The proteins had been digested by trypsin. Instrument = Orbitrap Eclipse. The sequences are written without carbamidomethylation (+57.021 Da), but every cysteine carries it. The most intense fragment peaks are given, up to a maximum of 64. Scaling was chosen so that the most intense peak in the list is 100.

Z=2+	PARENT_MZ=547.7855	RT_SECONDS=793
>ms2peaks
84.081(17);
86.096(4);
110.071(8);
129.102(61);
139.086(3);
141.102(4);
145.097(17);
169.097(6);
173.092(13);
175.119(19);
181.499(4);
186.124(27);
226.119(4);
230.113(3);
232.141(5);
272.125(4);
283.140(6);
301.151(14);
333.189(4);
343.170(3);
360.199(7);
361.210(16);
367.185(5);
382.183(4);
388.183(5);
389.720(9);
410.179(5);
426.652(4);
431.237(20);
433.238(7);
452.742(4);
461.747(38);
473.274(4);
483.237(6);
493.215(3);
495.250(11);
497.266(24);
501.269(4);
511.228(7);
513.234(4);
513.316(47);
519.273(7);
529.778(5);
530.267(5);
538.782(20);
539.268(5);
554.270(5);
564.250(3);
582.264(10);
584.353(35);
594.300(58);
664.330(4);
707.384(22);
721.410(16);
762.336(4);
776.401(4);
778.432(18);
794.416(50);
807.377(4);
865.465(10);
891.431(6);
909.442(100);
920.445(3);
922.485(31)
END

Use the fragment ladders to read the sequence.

Precursor: m/z 547.7855; charge: 2+; neutral mass: 1093.556 Da.

y series from the C-terminal end, starting value H2O + H+ (19.018):
y1 175.119: +156.101 = R
y 513.316: +338.197 = a gap of unknown composition
y 584.353: +71.037 = A
y 721.410: +137.057 = H
y 778.432: +57.022 = G
y 865.465: +87.033 = S
y 922.485: +57.020 = G
The gap from the last y ion to the whole peptide (MH+) is 172.08, which corresponds to perhaps A + T (order unknown)

b-ion series, N-terminus onward, starting at 1.007 (a proton):
b2 173.092: +172.085 = perhaps A + T (order unknown)
b3 230.113: +57.021 = G
b 511.228: +281.115 = a gap of unknown composition
b 582.264: +71.036 = A
b 807.377: +225.113 = perhaps P + Q (order unknown)
MH+ minus water minus the last b ion: 269.18 = perhaps L/I + R (order unknown)

Given the precursor mass, the b ion at 807.377 and the y ion at 175.119 break bonds that are 113.07 apart: L/I

Putting the steps together: {172.085}GSGHA{225.113}LR. This is not a full sequence. L is written for L/I.

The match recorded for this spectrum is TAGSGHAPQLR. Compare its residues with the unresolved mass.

172.085 = TA (calculated 172.085)
225.113 = PQ (calculated 225.111)
Whole peptide: calculated 1093.563 Da, measured 1093.556.

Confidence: highly likely
Interpreted peaks: 513.316 = y4, 461.747 = y9++, 584.353 = y5, 922.485 = y9, 497.266 = y10++, 538.782 = precursor-H2O++, 175.119 = y1, 778.432 = y7, 145.097 = a2, 721.410 = y6, 361.210 = y6++, 173.092 = b2, 865.465 = y8, 582.264 = b7, 389.720 = y7++, 110.071 = imm H, 511.228 = b6, 433.238 = y8++, 169.097 = int(AP), 554.270 = a7, 86.096 = imm L/I, 807.377 = b9, 141.102 = int(AP-CO), 226.119 = int(PQ), 452.742 = y9-H2O++, 493.215 = b6-H2O, 564.250 = b7-H2O, 230.113 = b3